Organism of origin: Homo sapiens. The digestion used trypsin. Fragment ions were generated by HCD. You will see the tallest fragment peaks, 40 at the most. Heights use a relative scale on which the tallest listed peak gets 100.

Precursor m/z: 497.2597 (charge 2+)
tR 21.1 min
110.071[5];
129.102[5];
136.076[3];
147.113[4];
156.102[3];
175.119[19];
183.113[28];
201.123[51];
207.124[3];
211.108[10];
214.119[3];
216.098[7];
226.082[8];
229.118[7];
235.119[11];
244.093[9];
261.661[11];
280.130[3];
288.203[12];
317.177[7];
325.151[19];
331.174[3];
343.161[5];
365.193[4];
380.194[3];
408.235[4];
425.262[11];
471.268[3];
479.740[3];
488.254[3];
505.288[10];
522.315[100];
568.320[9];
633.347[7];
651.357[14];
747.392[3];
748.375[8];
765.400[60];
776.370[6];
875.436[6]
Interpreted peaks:
175.119  y_1
288.203  y_2
425.262  y_3
522.315  y_4
261.661  y_4 2+
651.357  y_5
765.400  y_6
229.118  b_2
343.161  b_3
408.235  y_3-NH3
505.288  y_4-NH3
633.347  y_5-H2O
317.177  y_5-H2O 2+
747.392  y_6-H2O
748.375  y_6-NH3
211.108  b_2-H2O
325.151  b_3-H2O
201.123  a_2
488.254  precursor-H2O 2+
207.124  int. PH-CO
214.119  int. VN
216.098  int. NE-CO
226.082  int. NE-H2O
235.119  int. PH
244.093  int. NE
110.071  immonium H
First choice: Q(deam)VNEPHIR
Est. probability: 0.99
Also possible: none
Elemental formula: C42H68N14O14; Monoisotopic mass: 992.5039 Da; Error: +0.9 ppm; Precursor neutral mass: 992.505 Da